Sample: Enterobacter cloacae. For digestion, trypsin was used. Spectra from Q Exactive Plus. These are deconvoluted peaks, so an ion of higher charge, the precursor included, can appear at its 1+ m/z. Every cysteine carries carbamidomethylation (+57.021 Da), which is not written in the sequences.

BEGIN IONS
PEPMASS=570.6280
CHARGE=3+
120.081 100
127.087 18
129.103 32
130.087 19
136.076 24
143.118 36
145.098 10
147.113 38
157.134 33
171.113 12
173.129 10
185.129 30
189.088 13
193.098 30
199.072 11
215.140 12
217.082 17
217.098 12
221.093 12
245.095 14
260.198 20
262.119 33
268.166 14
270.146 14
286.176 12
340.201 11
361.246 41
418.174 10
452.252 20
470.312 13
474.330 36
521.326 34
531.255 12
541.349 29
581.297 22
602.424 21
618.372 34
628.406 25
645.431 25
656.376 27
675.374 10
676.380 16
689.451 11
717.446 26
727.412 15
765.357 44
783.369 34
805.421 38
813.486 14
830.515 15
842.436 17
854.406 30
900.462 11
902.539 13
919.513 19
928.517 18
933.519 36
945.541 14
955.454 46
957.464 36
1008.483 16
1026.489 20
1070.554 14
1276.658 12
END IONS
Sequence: FNSSLSEDGQK[+43.0058]LTLK
How sure: highly likely
Modified residues: carbamylation on K11 | Calculated monoisotopic mass: 1708.8632 Da | Mass error: -0.6 ppm | Share of listed intensity explained: 32% | Bonds covered: 8 of 14 | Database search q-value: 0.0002 | Measured neutral mass: 1708.862 Da | Order not fixed by the main ion series: F1-N2, S3-E7, G9-Q10
Peak assignments:
| m/z | ion |
|---|---|
| 120.081 | Imm-F |
| 129.103 | y1-H2O |
| 130.087 | y1-NH3 |
| 147.113 | y1 |
| 245.095 | b2-NH3 |
| 260.198 | y2 |
| 262.119 | b2 |
| 361.246 | y3 |
| 418.174 | b4-H2O |
| 474.330 | y4 |
| 531.255 | b5-H2O |
| 628.406 | y5-NH3 |
| 645.431 | y5 |
| 813.486 | y7-NH3 |
| 830.515 | y7 |
| 928.517 | y8-NH3 |
| 945.541 | y8 |